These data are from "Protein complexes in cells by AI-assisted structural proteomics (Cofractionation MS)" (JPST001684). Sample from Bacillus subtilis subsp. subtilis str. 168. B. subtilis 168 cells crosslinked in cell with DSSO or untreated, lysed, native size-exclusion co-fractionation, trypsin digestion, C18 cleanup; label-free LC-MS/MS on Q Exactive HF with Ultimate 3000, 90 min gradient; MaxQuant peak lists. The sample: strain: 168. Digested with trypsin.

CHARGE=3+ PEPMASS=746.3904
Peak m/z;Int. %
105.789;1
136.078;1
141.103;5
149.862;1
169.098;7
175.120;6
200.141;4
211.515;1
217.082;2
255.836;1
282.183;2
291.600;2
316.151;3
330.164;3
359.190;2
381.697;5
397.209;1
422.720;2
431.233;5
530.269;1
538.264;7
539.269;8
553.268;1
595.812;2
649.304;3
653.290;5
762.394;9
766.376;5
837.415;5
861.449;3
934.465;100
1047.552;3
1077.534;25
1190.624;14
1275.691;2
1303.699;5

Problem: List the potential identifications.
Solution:
1) YRSQNIVTDLLPALDSFER (99%)

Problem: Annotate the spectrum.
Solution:
175.120  y1
538.264  y4
653.290  y5
766.376  y6
837.415  y7
934.465  y8
1047.552  y9
649.304  b5
762.394  b6
381.697  b6(2+)
861.449  b7
431.233  b7(2+)
1077.534  b9
539.269  b9(2+)
1190.624  b10
595.812  b10(2+)
1303.699  b11
316.151  b5-18(2+)
422.720  b7-17(2+)
530.269  b9-18(2+)
141.103  int PA-28
169.098  int PA
217.082  int TD
282.183  int LPA
330.164  int TDL
397.209  int PALD
136.078  imm(Y)

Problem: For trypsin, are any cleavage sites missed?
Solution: n = 1; after R2.